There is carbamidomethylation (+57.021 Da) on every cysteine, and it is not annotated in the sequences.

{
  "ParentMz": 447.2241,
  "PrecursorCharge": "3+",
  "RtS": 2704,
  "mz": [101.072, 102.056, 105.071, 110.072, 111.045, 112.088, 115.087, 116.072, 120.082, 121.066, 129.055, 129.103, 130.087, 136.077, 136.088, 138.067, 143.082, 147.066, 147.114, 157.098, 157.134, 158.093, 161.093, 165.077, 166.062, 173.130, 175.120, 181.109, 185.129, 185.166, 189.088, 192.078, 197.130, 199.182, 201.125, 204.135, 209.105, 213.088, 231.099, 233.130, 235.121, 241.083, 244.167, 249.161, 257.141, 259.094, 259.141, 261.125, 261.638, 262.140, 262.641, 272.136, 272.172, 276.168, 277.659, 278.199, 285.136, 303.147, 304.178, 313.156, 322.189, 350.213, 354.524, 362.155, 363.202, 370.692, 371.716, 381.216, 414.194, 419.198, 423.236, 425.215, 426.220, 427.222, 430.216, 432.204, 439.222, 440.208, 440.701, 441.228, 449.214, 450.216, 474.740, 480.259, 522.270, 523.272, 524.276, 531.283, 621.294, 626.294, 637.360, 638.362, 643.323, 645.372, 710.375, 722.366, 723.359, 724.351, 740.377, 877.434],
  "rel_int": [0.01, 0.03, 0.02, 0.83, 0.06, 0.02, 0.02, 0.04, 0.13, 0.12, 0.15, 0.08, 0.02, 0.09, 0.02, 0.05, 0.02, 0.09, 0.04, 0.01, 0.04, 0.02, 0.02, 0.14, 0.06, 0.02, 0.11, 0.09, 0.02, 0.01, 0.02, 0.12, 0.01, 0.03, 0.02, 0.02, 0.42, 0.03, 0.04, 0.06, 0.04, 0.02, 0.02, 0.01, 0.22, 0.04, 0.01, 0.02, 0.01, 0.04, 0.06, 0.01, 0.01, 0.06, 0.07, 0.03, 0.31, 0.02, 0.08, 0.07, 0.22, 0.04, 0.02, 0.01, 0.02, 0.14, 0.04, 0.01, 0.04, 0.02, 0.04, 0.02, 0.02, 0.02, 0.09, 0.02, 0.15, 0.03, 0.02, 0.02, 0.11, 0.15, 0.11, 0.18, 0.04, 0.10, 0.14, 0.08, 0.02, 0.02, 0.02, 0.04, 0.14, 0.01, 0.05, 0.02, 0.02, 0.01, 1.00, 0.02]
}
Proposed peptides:
1. FMLAHPYGFTR - 90%
PTMs: none
Elemental formula: C64H90N16O14S
Calculated mass: 1338.6543 Da
Mass error: -2.9 ppm
Bonds covered: 9 of 10
Measured neutral mass: 1338.650 Da
Order taken from the database: F1-M2
Annotation: 110.072 immonium H | 112.088 immonium R-NH3 | 120.082 immonium F | 136.077 immonium Y | 157.134 LA-CO internal | 158.093 y(1)-NH3 | 175.120 y(1) | 181.109 AH-CO internal | 185.129 LA internal | 209.105 AH internal | 233.130 PY-CO internal | 235.121 HP internal | 259.141 y(2)-NH3 | 261.125 PY internal | 276.168 y(2) | 313.156 y(5)-H2O^2 | 322.189 LAH internal | 354.524 y(9)^3 | 370.692 y(6)^2 | 423.236 y(3) | 430.216 y(7)-H2O^2 | 439.222 y(7)^2 | 441.228 precursor-H2O^3 | 450.216 b(8)-H2O^2 | 474.740 y(8)^2 | 480.259 y(4) | 531.283 y(9)^2 | 626.294 y(5)-NH3 | 643.323 y(5) | 722.366 y(6)-H2O | 740.377 y(6) | 877.434 y(7)

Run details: Species sampled: Homo sapiens. Recorded for this sample: material: saliva; clinical group: healthy. Fragmentation technique: HCD.